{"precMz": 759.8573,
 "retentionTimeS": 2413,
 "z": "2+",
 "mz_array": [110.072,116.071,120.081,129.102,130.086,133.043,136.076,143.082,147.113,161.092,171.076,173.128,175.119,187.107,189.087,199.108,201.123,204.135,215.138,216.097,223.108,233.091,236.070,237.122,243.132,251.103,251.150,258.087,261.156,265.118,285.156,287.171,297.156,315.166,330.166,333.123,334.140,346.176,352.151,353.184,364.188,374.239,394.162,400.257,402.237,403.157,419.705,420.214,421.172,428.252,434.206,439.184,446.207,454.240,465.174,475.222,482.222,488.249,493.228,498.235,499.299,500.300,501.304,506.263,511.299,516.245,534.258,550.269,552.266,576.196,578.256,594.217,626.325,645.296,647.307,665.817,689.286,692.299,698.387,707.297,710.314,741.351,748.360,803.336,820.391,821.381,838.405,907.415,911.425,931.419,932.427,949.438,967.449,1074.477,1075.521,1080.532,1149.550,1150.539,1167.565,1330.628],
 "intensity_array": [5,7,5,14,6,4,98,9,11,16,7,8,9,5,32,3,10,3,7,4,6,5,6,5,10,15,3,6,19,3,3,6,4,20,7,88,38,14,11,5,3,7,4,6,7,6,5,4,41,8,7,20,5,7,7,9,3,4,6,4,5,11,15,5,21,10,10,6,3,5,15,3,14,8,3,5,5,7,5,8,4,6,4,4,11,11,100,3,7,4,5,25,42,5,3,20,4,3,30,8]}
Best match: STYSIEPDDHINK
Probability: 99%
Modifications: none; Calculated mass: 1517.6998 Da; Precursor mass error: +0.2 ppm; Intensity explained: 67%; Cleavages seen: 11 of 12; Residues the ladder does not order: S1-T2
Assignments:
y7: 838.405
Y immonium: 136.076
y8: 967.449
b4-H2O: 421.172
b3-H2O: 334.140
b2: 189.087
y10: 1167.565
y8-H2O: 949.438
y4: 511.299
b4: 439.184
y9: 1080.532
y2: 261.156
a2: 161.092
internal PDDHI: 578.256
internal YS: 251.103
y1-H2O: 129.102
y5: 626.325
internal YSI-H2O: 346.176
b3: 352.151
y7-NH3: 821.381
y7-H2O: 820.391
y1: 147.113
internal SI: 201.123
b5-H2O: 534.258
internal IE: 243.132
y8-H2O²⁺: 475.222
y11: 1330.628
internal SI-CO: 173.128
y3: 374.239
b2-H2O: 171.076
internal PDDH: 465.174
internal SIE: 330.166
internal IE-CO: 215.138
internal PDDHIN: 692.299
y1-NH3: 130.086
internal YS-CO: 223.108
y6: 741.351
internal YSIE: 493.228
y11²⁺: 665.817
y7²⁺: 419.705
internal YS-H2O: 233.091
H immonium: 110.072
internal TY-CO: 237.122
y10-H2O: 1149.550
y10-NH3: 1150.539
internal HI: 251.150
internal TY: 265.118
b5: 552.266
internal YSI: 364.188

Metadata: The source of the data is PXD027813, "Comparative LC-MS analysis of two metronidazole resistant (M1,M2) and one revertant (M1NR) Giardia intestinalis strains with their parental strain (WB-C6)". Species of origin: Giardia lamblia ATCC 50803. The sample: material: trophozoite cells; medium: TYI-S-33; strain: WB-C6; genotype: parental, metronidazole sensitive. Proteins were cut into peptides with trypsin. The measurements used Q Exactive Plus as the mass spectrometer and HCD for fragmentation.